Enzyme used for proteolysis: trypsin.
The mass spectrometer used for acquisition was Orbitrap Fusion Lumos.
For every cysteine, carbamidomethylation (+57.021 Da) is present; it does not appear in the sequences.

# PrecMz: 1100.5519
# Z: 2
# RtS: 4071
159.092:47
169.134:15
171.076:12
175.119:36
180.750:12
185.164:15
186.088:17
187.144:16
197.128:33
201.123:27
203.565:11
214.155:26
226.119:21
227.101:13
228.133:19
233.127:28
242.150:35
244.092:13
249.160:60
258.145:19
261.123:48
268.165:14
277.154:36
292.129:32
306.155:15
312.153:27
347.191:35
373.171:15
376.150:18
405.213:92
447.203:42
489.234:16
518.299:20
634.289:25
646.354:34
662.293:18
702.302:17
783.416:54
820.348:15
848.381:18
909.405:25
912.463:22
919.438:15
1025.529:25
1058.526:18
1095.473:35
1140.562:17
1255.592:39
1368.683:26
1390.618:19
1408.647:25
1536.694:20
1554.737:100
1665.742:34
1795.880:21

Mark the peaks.
imm. W at 159.092, int(QG) at 186.088, int(QL-CO) at 214.155, int(QL) at 242.150, a2 at 249.160, y2-H2O at 258.145, b2 at 277.154, int(YQ) at 292.129, y3 at 347.191, b3 at 405.213, b4 at 518.299, b5 at 646.354, y6 at 783.416, y7 at 912.463, y8 at 1025.529, y9 at 1140.562, y10 at 1255.592, y11 at 1368.683, b13 at 1554.737, y15 at 1795.880

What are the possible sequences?
LYQLQGEIDDLEHWIAQ[Deamidated]K
Confidence: 95%
Runners-up: n/a